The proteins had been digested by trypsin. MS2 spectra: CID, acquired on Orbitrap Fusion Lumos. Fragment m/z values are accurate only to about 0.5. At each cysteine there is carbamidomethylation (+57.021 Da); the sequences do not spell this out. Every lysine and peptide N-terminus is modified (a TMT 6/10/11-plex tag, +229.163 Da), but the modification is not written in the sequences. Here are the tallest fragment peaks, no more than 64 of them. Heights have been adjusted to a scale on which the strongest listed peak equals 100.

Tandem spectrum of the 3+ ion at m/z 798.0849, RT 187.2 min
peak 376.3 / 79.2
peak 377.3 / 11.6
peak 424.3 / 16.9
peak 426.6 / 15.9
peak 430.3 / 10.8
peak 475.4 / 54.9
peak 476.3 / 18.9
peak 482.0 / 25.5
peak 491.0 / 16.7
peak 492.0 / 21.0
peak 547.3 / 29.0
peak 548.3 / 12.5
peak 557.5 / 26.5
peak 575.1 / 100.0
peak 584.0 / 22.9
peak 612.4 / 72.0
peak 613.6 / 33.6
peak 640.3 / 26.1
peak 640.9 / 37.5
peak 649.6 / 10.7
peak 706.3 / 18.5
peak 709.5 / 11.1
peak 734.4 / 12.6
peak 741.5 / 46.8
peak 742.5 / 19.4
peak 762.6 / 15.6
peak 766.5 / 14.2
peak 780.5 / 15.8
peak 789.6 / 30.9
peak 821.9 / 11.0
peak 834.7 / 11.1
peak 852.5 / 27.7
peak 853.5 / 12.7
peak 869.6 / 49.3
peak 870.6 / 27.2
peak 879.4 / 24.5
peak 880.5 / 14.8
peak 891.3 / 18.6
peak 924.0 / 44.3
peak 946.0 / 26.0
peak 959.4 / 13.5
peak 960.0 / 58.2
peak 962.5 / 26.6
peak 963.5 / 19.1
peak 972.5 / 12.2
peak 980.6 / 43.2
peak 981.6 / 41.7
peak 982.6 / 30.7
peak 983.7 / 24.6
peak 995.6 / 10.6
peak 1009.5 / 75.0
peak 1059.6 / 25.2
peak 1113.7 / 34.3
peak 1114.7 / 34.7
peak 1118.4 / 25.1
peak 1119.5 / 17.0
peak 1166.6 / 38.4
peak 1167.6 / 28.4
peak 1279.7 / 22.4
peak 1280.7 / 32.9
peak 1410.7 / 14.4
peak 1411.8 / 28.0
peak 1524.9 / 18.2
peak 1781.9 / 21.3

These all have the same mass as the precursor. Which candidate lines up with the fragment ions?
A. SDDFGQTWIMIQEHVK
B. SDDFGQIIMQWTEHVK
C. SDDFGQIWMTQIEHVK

The answer is SDDFGQTWIMIQEHVK, option A.

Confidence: 0.99
Peak assignments: 376.3 -> y1; 475.4 -> y2; 612.4 -> y3; 741.5 -> y4; 869.6 -> y5; 982.6 -> y6; 492.0 -> y6^2; 1113.7 -> y7; 557.5 -> y7^2; 821.9 -> y11^2; 924.0 -> y13^2; 547.3 -> b3; 879.4 -> b6; 980.6 -> b7; 491.0 -> b7^2; 1166.6 -> b8; 584.0 -> b8^2; 1279.7 -> b9; 640.3 -> b9^2; 1410.7 -> b10; 762.6 -> b11^2; 891.3 -> b13^2; 959.4 -> b14^2; 1009.5 -> b15^2; 852.5 -> y5-17; 962.5 -> b7-18; 575.1 -> b8-18^2; 377.3 -> y1 iso1; 476.3 -> y2 iso1; 548.3 -> b3 iso1; 613.6 -> y3 iso1; 742.5 -> y4 iso1; 853.5 -> y5-17 iso1; 870.6 -> y5 iso1; 880.5 -> b6 iso1; 983.7 -> y6 iso1; 1167.6 -> b8 iso1